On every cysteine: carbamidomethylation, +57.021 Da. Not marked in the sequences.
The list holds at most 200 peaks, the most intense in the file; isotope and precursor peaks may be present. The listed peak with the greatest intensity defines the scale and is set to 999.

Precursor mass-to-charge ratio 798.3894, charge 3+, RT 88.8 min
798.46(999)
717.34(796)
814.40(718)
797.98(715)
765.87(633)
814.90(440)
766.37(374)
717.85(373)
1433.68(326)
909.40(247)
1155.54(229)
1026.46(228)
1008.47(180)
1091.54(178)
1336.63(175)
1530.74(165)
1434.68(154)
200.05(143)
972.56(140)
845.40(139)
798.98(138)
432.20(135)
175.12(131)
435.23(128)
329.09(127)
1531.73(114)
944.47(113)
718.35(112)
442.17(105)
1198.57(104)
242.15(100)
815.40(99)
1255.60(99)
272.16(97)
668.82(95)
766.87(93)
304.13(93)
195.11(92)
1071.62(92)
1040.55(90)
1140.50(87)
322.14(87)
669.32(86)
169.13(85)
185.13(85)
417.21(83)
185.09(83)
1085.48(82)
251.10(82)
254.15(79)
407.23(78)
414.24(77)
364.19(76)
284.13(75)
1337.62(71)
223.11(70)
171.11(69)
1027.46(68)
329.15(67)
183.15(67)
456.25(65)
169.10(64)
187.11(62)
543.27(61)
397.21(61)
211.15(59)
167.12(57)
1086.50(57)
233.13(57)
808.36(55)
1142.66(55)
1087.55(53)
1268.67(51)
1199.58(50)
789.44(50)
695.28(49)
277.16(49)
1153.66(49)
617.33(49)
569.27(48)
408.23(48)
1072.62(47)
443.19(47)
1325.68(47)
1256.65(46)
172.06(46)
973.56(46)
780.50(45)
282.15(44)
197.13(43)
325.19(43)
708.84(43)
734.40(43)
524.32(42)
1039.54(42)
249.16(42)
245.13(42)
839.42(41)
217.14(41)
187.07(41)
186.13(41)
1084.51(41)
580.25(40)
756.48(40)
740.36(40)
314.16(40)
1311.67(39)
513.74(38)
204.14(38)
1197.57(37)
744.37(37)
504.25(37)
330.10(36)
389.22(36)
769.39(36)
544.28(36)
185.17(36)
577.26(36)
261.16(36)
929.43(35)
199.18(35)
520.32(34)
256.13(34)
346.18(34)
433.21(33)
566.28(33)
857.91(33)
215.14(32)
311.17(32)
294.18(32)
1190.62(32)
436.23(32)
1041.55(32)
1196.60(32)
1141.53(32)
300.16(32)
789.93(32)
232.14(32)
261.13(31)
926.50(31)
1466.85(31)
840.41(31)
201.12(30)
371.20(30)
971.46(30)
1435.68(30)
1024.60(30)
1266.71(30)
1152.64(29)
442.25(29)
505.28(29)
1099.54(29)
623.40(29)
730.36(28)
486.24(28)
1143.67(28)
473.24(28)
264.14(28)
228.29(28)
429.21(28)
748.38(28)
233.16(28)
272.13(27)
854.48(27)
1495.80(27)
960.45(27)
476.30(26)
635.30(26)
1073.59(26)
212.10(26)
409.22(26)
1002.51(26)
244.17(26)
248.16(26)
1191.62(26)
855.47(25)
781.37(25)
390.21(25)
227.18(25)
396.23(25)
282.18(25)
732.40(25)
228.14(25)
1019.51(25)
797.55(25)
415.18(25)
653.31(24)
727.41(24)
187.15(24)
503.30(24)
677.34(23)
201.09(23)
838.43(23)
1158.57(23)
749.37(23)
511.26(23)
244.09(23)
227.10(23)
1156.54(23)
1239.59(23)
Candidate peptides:
1. IASYLMSPPPPVNPCSLHPCR, 99%
PTMs: only the fixed ones
Calculated mass: 2392.1490 Da
Error: -1.1 ppm
Explained intensity: 48%
Backbone bonds with an ion: 15 of 20
Measured neutral mass: 2392.146 Da
Assignments:
- b2-H2O, 167.12
- internal-PV-CO, 169.13
- y1, 175.12
- internal-SP, 185.09
- b2, 185.13
- internal-PP, 195.11
- internal-PV, 197.13
- internal-SL, 201.12
- internal-NP, 212.10
- internal-LM-CO, 217.14
- internal-SY-CO, 223.11
- a3, 244.17
- internal-LM, 245.13
- internal-YL-CO, 249.16
- internal-SY, 251.10
- b3-H2O, 254.15
- b3, 272.16
- internal-YL, 277.16
- internal-SPP, 282.15
- internal-PPV, 294.18
- internal-ASY-H2O, 304.13
- internal-PVN, 311.17
- internal-ASY, 322.14
- internal-SYL-H2O, 346.18
- internal-SYL, 364.19
- internal-PPPP, 389.22
- a4, 407.23
- internal-PPVN, 408.23
- y3-NH3, 415.18
- b4-H2O, 417.21
- internal-LMSP, 429.21
- y3, 432.20
- b4, 435.23
- b4+i, 436.23
- internal-PPPVN, 505.28
- y8^2, 513.74
- y4, 569.27
- y11^2, 668.82
- y11^2+i, 669.32
- y12-NH3^2, 708.84
- y12^2, 717.34
- y12^2+i, 717.85
- y12^2+2i, 718.35
- b7-H2O, 748.38
- y13^2, 765.87
- y13^2+i, 766.37
- y13^2+2i, 766.87
- y6, 769.39
- y14^2, 814.40
- y14^2+i, 814.90
- y14^2+2i, 815.40
- y15^2, 857.91
- y17-NH3^2, 971.46
- y8, 1026.46
- y8+i, 1027.46
- b10-H2O, 1039.54
- y9, 1140.50
- y10, 1239.59
- y11, 1336.63
- y12, 1433.68
- y12+i, 1434.68
- y12+2i, 1435.68
- y13, 1530.74
- y13+i, 1531.73
Another precursor seems to contribute: AAEGLFVTIDEM[Oxidation]ER [z=2] - b3 272.13, b4 329.15, y7 909.40, y8 1008.47, y9 1155.54

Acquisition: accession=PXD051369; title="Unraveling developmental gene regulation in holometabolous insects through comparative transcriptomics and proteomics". Taxon: Bombyx mori. The protease here was trypsin. Run on Orbitrap Exploris 480, fragmented with HCD.